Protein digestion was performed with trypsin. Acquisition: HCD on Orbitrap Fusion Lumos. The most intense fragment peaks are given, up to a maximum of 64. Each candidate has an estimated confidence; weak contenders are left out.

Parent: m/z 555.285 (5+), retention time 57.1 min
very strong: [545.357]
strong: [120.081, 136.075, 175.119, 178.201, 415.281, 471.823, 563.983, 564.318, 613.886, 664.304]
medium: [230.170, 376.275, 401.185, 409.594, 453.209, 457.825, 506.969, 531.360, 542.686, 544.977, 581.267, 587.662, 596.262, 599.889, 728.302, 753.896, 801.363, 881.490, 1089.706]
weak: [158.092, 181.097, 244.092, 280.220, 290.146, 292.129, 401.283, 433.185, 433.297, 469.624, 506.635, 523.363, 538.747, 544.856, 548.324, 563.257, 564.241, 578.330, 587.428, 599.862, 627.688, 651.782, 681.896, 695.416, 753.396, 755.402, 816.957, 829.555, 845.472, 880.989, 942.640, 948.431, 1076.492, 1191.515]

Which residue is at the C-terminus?
Arginine, symbol R.

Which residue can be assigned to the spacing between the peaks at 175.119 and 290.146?
For a gap of 115.027, the match is aspartate (D), with residue mass 115.027.

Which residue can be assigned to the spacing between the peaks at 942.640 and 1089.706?
A difference of 147.066 is observed; it matches phenylalanine (F), residue mass 147.068.

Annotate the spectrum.
y1 +R 175.12, y2 +D 290.15, y3 +Y 453.21, y4 +Q 581.27, y5 +M[Oxidation] 728.30, y6++ +H 433.19, b1 +[TMT6plex]-K[TMT6plex] 587.43, b3 +IE 829.56, b3++ 415.28, b4 +L 942.64, b4++ 471.82, b5 +F 1089.71, b5++ 545.36, b6++ +H 613.89, b6+++ 409.59, b7++ +Y 695.42, b8+++ +Q 506.64, b9++ +D 816.96, b9+++ 544.98, b10++ +G 845.47, b10+++ 563.98, b11++ +A 880.99, b11+++ 587.66, y1-NH3 158.09, y4-H2O 563.26, y4-NH3 564.24, y5-CH4SO 664.30, y6-CH4SO 801.36, y6-CH4SO++ 401.19, y7-CH4SO 948.43, y9-CH4SO 1076.49, y10-CH4SO 1191.52, QD internal 244.09, YQ internal 292.13, Imm-F 120.08, Imm-Y 136.08, intact tag 230.17, b8+++ iso1 506.97, b10+++ iso1 564.32, b11++ iso1 881.49

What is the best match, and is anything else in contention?
[TMT6plex]-K[TMT6plex]IELFHYQDGAFHM[Oxidation]QYDR - 99%

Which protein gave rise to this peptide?
Protein disulfide-isomerase A5 (Pdia5, Q921X9), residues 105 to 122.

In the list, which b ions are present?
b1, b3, b4, b5, b6, b7, b8, b9, b10 and b11.

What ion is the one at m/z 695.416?
At m/z 695.416 the ion is b7++, which denotes the first 7 residues (KIELFHY), charge 2+.

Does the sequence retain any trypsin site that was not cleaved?
Cleavage did not occur after K1; the total is 1.